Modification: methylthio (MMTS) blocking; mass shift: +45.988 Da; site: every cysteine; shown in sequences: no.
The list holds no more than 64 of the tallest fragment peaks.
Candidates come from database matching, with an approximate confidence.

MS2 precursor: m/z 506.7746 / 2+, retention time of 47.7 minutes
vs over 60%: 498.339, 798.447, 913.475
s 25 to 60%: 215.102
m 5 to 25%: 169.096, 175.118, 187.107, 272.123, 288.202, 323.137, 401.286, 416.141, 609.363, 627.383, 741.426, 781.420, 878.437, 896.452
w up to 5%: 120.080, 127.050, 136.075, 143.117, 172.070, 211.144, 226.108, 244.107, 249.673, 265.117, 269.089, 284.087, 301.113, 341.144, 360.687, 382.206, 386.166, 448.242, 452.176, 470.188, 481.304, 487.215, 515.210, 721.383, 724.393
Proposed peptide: VDGNQ(deam)PLIR (0.99)
Error: -0.3 ppm; Share of listed intensity explained: 87%; Bonds covered: 8 of 8; Observed mass: 1011.535 Da; Residues the ladder does not order: none
Fragment matches:
mz,ion
172.070,int(GN)
175.118,y1
187.107,a2
211.144,int(PL)
215.102,b2
249.673,y4^2+
272.123,b3
288.202,y2
301.113,int(GNQ(deam))
341.144,int(NQ(deam)P)
386.166,b4
401.286,y3
416.141,int(DGNQ(deam))
487.215,a5
498.339,y4
515.210,b5
627.383,y5
724.393,y6-17
741.426,y6
781.420,y7-17
798.447,y7
896.452,y8-17
913.475,y8

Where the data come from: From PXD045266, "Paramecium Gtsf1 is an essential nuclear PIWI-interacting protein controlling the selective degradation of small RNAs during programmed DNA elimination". The origin of the sample is Paramecium triaurelia. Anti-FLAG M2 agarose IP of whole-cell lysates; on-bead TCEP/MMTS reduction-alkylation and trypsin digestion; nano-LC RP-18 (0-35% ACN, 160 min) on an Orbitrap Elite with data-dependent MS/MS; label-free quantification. Recorded for this sample: strain: 51; material: whole cells; time: about 1.5 h before onset of autogamy; extract: anti-FLAG immunoprecipitation. Protein cleavage by trypsin. The spectra were recorded on LTQ Orbitrap Elite.